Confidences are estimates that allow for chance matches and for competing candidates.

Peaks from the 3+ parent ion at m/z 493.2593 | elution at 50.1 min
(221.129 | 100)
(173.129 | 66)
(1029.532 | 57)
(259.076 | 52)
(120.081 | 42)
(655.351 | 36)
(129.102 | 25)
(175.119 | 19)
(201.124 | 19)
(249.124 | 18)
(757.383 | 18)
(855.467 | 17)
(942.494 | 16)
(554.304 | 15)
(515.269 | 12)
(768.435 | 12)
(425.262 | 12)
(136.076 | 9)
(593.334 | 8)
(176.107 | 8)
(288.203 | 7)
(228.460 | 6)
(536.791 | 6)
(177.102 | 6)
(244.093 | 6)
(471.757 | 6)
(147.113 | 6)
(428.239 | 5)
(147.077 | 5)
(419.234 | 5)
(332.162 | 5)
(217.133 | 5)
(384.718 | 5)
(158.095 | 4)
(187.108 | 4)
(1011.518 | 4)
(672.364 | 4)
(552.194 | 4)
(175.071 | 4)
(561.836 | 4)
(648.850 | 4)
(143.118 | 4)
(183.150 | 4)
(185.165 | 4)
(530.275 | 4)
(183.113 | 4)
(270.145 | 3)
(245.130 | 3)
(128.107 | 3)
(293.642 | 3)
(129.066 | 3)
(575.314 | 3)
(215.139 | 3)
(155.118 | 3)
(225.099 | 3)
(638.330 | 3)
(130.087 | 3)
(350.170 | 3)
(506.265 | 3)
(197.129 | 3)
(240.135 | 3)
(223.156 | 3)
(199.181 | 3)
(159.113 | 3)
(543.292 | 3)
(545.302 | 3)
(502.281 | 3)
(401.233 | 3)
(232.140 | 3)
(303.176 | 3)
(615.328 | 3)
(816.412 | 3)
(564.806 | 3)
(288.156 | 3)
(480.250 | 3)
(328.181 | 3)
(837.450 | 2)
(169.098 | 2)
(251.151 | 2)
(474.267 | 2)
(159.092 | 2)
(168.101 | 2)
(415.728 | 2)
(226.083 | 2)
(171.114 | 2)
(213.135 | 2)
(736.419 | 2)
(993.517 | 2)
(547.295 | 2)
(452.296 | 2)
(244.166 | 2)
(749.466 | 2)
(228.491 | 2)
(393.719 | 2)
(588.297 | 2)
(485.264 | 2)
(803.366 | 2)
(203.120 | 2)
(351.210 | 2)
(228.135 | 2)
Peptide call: TFTVSSSLTEHIR - confident, 99%
Modified residues: none
Elemental formula: C64H104N18O22
Theoretical neutral mass: 1476.7573 Da
Explained intensity: 66%
Backbone bonds with an ion: 11 of 12
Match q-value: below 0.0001
Protein: Zinc finger protein 778 (ZNF778, Q96MU6)
Species: Homo sapiens
Stretches of unproven order: T1-F2
Fragment matches: 120.081 = Imm-F, 147.077 = int SS-CO, 158.095 = y1-NH3, 159.113 = int VS-CO, 169.098 = int VS-H2O, 173.129 = int TV-CO, 175.071 = int SS, 175.119 = y1, 183.113 = int TV-H2O, 187.108 = int VS, 197.129 = int LT-H2O, 201.124 = int TV, 213.135 = y3++, 215.139 = int LT, 221.129 = a2, 223.156 = int HI-CO, 249.124 = b2, 251.151 = int HI, 270.145 = int TVS-H2O, 288.156 = int TVS, 288.203 = y2, 328.181 = y5++, 332.162 = b3-H2O, 350.170 = b3, 384.718 = y6++, 419.234 = y7-H2O++, 425.262 = y3, 428.239 = y7++, 471.757 = y8++, 506.265 = y9-H2O++, 515.269 = y9++, 554.304 = y4, 564.806 = y10++, 615.328 = y11++, 638.330 = y5-NH3, 655.351 = y5, 768.435 = y6, 837.450 = y7-H2O, 855.467 = y7, 942.494 = y8, 1011.518 = y9-H2O, 1029.532 = y9

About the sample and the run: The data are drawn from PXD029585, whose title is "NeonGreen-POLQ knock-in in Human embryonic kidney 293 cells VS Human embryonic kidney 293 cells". This sample is of Homo sapiens origin. Recorded for this sample: strain: HEK-293T; material: nuclear extract; extract: mNeonGreen-Trap immunoprecipitation. Proteolysis: trypsin. Fragment spectra were generated by HCD and measured on Orbitrap Exploris 480.